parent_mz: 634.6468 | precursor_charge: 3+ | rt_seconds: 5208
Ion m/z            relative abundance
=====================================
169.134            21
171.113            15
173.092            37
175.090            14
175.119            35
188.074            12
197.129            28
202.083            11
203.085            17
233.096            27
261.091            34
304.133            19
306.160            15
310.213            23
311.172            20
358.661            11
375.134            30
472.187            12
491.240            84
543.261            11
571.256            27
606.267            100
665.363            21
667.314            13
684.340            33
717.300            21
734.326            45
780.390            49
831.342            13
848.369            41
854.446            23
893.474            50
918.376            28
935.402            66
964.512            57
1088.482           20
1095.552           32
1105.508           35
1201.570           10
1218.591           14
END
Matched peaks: 175.119 y1, 306.160 y2, 491.240 y4, 606.267 y5, 734.326 y6, 848.369 y7, 935.402 y8, 1105.508 y10, 1218.591 y11, 261.091 b2, 375.134 b3, 472.187 b4, 571.256 b5, 684.340 b6, 854.446 b8, 717.300 y6-NH3, 831.342 y7-NH3, 918.376 y8-NH3, 1088.482 y10-NH3, 1201.570 y11-NH3, 667.314 b6-NH3, 780.390 b7-NH3, 233.096 a2, 543.261 a5, 169.134 internal PV-CO, 171.113 internal LG, 197.129 internal PV, 202.083 internal SN, 310.213 internal PVI, 311.172 internal NPV
Call: MENPVILGLSNQN(deam)GQMR
How sure: 99%
Elemental formula: C78H132N24O27S2 | Monoisotopic mass: 1900.9135 Da | Error: +2.7 ppm | Matched intensity: 77% | Cleavages seen: 14 of 16 | Taxon: Danio rerio

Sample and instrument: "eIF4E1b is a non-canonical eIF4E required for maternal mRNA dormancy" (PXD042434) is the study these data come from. The sample analysed here came from Danio rerio. The proteins were cleaved with trypsin. Method used for fragmentation: HCD.